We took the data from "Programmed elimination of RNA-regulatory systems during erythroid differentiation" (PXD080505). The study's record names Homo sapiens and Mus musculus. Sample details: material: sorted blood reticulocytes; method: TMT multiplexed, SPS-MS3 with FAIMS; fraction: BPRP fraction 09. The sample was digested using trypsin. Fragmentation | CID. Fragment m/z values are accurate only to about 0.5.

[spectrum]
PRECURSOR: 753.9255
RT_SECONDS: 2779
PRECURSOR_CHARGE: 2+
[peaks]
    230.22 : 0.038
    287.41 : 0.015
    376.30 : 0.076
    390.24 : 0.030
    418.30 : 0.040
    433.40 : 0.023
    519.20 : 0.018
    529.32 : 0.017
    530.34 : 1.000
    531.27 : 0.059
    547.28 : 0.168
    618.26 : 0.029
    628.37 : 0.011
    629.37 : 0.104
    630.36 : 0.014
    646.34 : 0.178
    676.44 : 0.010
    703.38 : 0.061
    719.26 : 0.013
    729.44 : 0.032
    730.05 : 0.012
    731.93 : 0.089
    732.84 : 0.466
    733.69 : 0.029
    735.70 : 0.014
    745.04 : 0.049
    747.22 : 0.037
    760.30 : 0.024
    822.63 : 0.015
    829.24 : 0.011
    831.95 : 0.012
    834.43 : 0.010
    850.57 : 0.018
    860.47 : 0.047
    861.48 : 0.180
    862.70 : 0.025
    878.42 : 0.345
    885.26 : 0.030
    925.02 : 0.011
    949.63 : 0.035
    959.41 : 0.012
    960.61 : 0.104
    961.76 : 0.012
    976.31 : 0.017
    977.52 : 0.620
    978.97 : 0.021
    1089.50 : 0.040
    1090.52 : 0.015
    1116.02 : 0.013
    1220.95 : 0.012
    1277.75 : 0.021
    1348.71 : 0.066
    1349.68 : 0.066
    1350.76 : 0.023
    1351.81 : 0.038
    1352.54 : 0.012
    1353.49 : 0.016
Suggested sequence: (+229.16)-GMEVTMVPGK(+229.16), high, 99%
Calculated mass: 1505.8352 Da
Precursor error: +0.9 ppm
Share of listed intensity explained: 71%
Cleavages seen: 7 of 9
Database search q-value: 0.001
Measured neutral mass: 1505.836 Da
Peptide ends: one end was not made by the enzyme
Order not shown by the fragments: G1-M2, T5-M6
Fragment annotation: 376.30 (y1 +K(+229.16)) | 433.40 (y2 +G) | 530.34 (y3 +P) | 629.37 (y4 +V) | 861.48 (y6 +TM) | 960.61 (y7 +V) | 1089.50 (y8 +E) | 418.30 (b2 +(+229.16)-GM) | 547.28 (b3 +E) | 646.34 (b4 +V) | 878.42 (b6 +TM) | 977.52 (b7 +V) | 628.37 (b4-H2O) | 729.44 (b5-H2O) | 860.47 (b6-H2O) | 390.24 (a2) | 618.26 (a4) | 745.04 (precursor-H2O++) | 531.27 (y3 13C) | 630.36 (y4 13C) | 961.76 (y7 13C) | 1090.52 (y8 13C)